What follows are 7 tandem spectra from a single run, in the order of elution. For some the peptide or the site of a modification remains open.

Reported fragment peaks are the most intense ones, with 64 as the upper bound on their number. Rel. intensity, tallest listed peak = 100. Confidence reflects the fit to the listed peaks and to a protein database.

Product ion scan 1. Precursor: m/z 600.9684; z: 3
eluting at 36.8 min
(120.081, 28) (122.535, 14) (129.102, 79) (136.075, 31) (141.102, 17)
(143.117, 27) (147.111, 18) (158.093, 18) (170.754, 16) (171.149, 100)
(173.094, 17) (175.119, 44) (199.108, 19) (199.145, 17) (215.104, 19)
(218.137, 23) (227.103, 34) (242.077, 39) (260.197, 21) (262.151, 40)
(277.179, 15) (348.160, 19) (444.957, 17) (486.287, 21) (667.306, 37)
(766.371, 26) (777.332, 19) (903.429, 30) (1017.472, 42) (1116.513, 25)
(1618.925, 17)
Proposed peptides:
- VVDSGINVNHVEFESR (highly likely)
Peak assignments:
- 120.081: immonium F
- 158.093: y1-17
- 171.149: a2
- 175.119: y1
- 199.145: b2
- 215.104: VD internal
- 262.151: y2
- 667.306: y5
- 766.371: y6
- 903.429: y7
- 1017.472: y8

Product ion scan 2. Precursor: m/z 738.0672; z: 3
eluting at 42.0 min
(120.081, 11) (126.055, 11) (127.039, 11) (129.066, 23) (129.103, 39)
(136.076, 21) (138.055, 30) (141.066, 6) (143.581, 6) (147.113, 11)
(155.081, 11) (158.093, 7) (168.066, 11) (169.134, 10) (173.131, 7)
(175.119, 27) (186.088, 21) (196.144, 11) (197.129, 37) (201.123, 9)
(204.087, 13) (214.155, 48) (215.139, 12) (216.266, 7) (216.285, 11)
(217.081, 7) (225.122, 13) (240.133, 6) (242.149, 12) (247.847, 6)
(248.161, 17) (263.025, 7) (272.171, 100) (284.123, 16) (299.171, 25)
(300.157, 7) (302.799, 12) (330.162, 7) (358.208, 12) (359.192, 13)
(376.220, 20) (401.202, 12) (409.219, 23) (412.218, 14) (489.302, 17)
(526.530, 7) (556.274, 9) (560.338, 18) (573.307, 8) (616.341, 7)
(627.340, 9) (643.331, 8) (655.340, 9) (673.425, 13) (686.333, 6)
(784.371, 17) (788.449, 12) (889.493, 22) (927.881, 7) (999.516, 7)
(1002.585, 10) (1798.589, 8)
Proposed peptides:
- QIGQPGEKGSVEITDLAIQTK (almost certain)
Peak assignments:
- 129.103: y1-18
- 147.113: y1
- 214.155: a2
- 225.122: b2-17
- 242.149: b2
- 248.161: y2
- 284.123: PGE internal
- 299.171: b3
- 300.157: DLA internal
- 358.208: y3-18
- 359.192: y3-17
- 376.220: y3
- 401.202: TDLA internal
- 409.219: b4-18
- 412.218: PGEK internal
- 489.302: y4
- 556.274: PGEKGS internal
- 560.338: y5
- 673.425: y6
- 788.449: y7
- 889.493: y8
- 1002.585: y9

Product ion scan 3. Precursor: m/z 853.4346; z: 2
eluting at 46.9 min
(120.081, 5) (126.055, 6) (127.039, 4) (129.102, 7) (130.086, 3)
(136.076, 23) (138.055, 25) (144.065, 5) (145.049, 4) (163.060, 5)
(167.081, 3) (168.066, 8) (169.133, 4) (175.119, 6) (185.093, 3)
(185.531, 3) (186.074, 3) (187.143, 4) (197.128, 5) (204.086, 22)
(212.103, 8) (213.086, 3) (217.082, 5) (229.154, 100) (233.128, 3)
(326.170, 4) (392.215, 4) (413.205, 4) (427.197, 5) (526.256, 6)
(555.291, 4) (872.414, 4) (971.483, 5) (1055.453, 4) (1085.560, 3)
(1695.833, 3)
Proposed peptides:
- VPNSQKTSEIETYPL (more likely than not)
Peak assignments:
- 136.076: immonium Y
- 169.133: a2
- 197.128: b2
- 212.103: PN internal
- 217.082: SE internal
- 229.154: y2
- 392.215: y3
- 413.205: b8-17^2+
- 526.256: b5
- 971.483: b9

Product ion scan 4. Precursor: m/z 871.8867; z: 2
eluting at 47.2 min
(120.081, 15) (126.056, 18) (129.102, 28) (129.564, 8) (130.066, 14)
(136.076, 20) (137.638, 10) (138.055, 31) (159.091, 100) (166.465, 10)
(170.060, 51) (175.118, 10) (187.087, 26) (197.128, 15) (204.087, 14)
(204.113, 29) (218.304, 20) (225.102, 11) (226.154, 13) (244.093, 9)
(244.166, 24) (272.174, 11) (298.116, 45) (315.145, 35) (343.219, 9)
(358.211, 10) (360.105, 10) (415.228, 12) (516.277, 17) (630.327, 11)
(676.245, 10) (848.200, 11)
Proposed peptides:
- WQIEDDYYNTGNPK (highly likely)
Peak assignments:
- 129.102: y1-18
- 136.076: immonium Y
- 159.091: immonium W
- 226.154: y2-18
- 244.166: y2
- 298.116: b2-17
- 315.145: b2
- 358.211: y3
- 360.105: EDD internal
- 415.228: y4
- 516.277: y5
- 630.327: y6

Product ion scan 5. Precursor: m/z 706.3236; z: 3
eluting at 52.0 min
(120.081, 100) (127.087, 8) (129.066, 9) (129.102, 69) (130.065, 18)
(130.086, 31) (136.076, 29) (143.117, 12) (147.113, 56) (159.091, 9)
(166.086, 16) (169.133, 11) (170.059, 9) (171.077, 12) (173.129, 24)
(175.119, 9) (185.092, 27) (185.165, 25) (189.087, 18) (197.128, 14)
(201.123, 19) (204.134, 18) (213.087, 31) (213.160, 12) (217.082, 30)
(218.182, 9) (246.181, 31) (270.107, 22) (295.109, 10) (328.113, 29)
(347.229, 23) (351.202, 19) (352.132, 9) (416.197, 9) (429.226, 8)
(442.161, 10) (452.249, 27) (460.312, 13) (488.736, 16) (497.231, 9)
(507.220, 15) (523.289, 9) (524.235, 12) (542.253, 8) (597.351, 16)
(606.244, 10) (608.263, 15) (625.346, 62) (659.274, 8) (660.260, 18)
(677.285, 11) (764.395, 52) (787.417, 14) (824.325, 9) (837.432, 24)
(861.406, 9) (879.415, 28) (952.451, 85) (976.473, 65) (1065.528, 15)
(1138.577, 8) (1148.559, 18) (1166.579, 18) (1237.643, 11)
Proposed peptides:
- TDAGNFAM[Oxidation]FGIPDGPSATFGK (almost certain)
Peak assignments:
- 120.081: immonium F
- 129.066: AG internal
- 129.102: y1-18
- 130.086: y1-17
- 147.113: y1
- 185.092: PS internal
- 189.087: a2
- 204.134: y2
- 213.087: PD internal
- 217.082: b2
- 270.107: b3-18
- 295.109: M[Oxidation]F internal
- 351.202: y3
- 352.132: M[Oxidation]FG internal
- 442.161: b5-17
- 452.249: y4
- 488.736: y10^2+
- 523.289: y5
- 606.244: b6
- 659.274: b7-18
- 660.260: b7-17
- 677.285: b7
- 764.395: y8
- 824.325: b8
- 861.406: y9-18
- 879.415: y9
- 976.473: y10

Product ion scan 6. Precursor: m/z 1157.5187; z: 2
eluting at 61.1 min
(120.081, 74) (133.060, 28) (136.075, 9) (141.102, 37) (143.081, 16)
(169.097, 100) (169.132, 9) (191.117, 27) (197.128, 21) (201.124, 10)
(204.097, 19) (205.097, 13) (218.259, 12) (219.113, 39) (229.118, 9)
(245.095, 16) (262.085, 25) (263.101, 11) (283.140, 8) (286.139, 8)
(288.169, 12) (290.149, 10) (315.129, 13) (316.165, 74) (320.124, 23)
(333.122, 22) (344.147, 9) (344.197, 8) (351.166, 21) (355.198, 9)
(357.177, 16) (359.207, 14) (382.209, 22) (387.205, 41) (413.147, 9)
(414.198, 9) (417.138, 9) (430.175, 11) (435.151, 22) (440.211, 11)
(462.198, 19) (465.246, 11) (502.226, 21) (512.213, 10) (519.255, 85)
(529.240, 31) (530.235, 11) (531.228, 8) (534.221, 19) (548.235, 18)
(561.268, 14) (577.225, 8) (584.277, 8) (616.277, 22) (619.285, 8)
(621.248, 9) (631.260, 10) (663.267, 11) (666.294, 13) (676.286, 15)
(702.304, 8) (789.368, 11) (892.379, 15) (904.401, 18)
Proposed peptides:
- AAVDGFDLDFESPVANM[Oxidation]PAFAN (almost certain)
Peak assignments:
- 120.081: immonium F
- 133.060: y1
- 143.081: b2
- 204.097: y2
- 286.139: AVD internal
- 290.149: AFA internal
- 316.165: PAF internal
- 320.124: DGF internal
- 333.122: ANM[Oxidation] internal
- 344.147: DLD internal
- 351.166: y3
- 355.198: SPVA internal
- 357.177: b4
- 382.209: PVAN internal
- 387.205: PAFA internal
- 414.198: b5
- 430.175: ANM[Oxidation]P internal
- 435.151: DGFD internal
- 502.226: y5-17
- 519.255: y5
- 529.240: PVANM[Oxidation] internal
- 561.268: b6
- 666.294: y6
- 676.286: b7
- 789.368: b8
- 904.401: b9

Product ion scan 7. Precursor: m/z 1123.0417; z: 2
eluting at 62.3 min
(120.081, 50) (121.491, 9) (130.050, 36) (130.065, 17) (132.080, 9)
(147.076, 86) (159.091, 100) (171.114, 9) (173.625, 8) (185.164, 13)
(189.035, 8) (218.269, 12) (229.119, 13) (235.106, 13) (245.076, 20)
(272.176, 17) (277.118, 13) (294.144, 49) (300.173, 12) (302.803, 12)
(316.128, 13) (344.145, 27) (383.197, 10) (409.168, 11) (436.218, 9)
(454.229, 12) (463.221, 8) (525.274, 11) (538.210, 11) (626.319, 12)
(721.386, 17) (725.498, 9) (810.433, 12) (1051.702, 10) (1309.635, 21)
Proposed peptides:
- APSPTATLAGQNAEWIVEDFQ (highly likely)
Peak assignments:
- 120.081: immonium F
- 130.050: y1-17
- 147.076: y1
- 159.091: immonium W
- 229.119: VE internal
- 245.076: ED internal
- 277.118: y2-17
- 294.144: y2
- 316.128: EW internal
- 344.145: VED internal
- 409.168: y3
- 436.218: b5-18
- 454.229: b5
- 538.210: y4
- 626.319: b7
- 721.386: b8-18
- 810.433: b9
- 1309.635: b14

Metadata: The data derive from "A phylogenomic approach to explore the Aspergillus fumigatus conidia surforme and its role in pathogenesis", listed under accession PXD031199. Trypsin shaving of 1e9 conidia for 5 min at 37 C, filtered, acidified, dried; nanoLC (C18, 90 min gradient) on Q Exactive HF, Top15 DDA, positive mode. Sample conditions: material: conidial surface peptides (trypsin shaving); medium: potato dextrose agar. The digest was prepared with trypsin. Instrument = Q Exactive HF.